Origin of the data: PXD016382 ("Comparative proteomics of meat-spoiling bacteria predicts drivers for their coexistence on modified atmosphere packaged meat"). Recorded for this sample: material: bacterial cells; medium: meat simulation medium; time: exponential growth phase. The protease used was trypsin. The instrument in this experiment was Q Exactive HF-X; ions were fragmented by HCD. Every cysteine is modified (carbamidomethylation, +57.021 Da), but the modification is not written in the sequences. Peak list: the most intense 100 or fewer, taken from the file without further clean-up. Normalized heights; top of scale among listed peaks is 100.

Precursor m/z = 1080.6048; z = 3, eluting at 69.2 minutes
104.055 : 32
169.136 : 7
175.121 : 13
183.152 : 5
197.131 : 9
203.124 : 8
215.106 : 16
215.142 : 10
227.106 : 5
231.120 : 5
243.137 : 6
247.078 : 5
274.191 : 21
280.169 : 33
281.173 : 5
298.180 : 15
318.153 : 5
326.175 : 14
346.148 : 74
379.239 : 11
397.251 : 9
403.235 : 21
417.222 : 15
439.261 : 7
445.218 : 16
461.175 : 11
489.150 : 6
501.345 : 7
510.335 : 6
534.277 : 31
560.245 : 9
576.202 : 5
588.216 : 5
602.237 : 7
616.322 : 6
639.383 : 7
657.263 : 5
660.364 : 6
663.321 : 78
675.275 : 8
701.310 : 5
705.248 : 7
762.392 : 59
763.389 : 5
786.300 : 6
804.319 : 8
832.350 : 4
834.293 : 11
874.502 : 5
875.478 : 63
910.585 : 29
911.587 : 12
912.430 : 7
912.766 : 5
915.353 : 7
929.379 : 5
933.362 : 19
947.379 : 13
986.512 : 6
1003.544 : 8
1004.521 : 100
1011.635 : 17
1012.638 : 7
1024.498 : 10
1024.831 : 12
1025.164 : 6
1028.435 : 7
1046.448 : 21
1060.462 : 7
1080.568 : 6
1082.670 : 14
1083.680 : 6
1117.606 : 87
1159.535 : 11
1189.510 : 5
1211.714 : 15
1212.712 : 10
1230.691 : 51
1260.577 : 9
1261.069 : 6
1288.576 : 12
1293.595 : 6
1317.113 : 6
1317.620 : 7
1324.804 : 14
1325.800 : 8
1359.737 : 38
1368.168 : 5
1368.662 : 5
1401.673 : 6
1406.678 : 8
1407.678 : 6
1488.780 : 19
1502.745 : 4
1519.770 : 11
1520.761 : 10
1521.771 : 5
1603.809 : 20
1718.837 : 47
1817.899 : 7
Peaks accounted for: y23-NH3²⁺ 1230.691, immonium M 104.055, y8 910.585, y9 1011.635, y11 1211.714, y10 1082.670, y12 1324.804, y8 isotope 911.587, b14 1519.770, b14 isotope 1520.761, y11 isotope 1212.712, y12 isotope 1325.800, b13 1406.678, y9 isotope 1012.638, y4 501.345, y10 isotope 1083.680, b13 isotope 1407.678, b12 1293.595, b6 616.322, b14 2nd isotope 1521.771, b14-NH3 1502.745
Proposed peptides:
1. VGMTQVFTENGELIPVTVIEATPNVVLQLK [0.90]
Molecular formula: C146H243N35O45S | Theoretical neutral mass: 3238.7523 Da | Error: +12.4 ppm | Bonds covered: 10 of 29 | Source protein: Large ribosomal subunit protein uL3 (rplC, A0AAW9K4I3) | Protein's organism: Carnobacterium maltaromaticum | Precursor neutral mass: 3238.793 Da